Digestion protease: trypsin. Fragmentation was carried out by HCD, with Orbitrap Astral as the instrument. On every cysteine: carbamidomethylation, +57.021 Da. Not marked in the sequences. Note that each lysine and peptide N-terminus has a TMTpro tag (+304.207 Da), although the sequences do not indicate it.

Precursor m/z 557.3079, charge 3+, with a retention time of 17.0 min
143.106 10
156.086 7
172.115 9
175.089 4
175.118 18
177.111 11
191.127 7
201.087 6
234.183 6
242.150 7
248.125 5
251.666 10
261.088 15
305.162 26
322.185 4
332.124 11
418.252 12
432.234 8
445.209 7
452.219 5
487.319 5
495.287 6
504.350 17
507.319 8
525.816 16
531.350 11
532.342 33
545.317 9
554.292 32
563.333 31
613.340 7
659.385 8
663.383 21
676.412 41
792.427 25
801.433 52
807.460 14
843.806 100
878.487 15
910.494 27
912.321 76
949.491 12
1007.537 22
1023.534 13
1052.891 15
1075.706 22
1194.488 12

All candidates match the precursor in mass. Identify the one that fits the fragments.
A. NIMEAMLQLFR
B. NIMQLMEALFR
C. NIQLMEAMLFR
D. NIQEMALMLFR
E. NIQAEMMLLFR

Result: A, NIMEAMLQLFR. For the b and y ions, the match counts are 10 for A, 5 for B, 3 for C, 3 for D and 3 for E.

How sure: confident, 99%
Fragment annotation: 175.12 -> y(1), 305.16 -> y(2)-NH3, 322.19 -> y(2), 418.25 -> y(3)-NH3, 445.21 -> IMEA internal, 504.35 -> a(2), 532.34 -> b(2), 545.32 -> y(4)-H2O, 563.33 -> y(4), 659.39 -> y(5)-NH3, 663.38 -> b(3), 676.41 -> y(5), 792.43 -> b(4), 807.46 -> y(6), 878.49 -> y(7), 1007.54 -> y(8)